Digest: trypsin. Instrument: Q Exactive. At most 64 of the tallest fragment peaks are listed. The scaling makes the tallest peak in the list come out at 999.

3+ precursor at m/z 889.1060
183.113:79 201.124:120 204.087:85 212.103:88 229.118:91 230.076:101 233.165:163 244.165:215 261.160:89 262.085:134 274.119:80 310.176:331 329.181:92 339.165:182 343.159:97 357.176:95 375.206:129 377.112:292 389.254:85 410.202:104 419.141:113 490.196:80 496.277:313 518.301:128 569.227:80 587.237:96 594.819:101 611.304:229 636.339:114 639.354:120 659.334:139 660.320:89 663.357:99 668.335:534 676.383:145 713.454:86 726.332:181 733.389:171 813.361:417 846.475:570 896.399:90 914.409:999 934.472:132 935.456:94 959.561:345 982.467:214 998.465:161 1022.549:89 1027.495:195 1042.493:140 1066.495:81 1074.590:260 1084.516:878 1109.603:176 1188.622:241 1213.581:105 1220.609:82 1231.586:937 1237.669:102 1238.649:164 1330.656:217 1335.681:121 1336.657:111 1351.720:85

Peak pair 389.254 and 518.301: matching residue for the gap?
The match is glutamate (E): gap 129.047, residue mass 129.043.

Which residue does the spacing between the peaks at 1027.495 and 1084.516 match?
The two peaks differ by 57.021; this matches glycine (G), residue mass 57.021.

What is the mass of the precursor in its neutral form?
The neutral mass is 2664.296 Da, from (m/z − 1.00728) × 3.

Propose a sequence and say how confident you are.
KFLESAGLIDNM[+15.9949]VFGITSDDSVYK [almost certain]

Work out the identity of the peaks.
int ID-CO 201.124, int ID 229.118, int DN 230.076, int FL-CO 233.165, int FL 261.160, int NM[+15.9949] 262.085, y2+ 310.176, int SAGL 329.181, int IDN 343.159, int DNM[+15.9949] 377.112, b3+ 389.254, int TSDD 419.141, int IDNM[+15.9949] 490.196, y4+ 496.277, b4+ 518.301, b11++ 594.819, y5+ 611.304, b6-NH3+ 659.334, b12++ 668.335, y6+ 726.332, b7+ 733.389, y7+ 813.361, b8+ 846.475, y8-H2O+ 896.399, y8+ 914.409, b9+ 959.561, y9+ 1027.495, y10-H2O+ 1066.495, b10+ 1074.590, y10+ 1084.516, b11+ 1188.622, y11-H2O+ 1213.581, y11+ 1231.586, y12+ 1330.656

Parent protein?
Protein disulfide-isomerase (M513_06612, A0A085N2H7), residues 167 to 190.

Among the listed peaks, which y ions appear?
y2, y4, y5, y6, y7, y8, y9, y10, y11 and y12.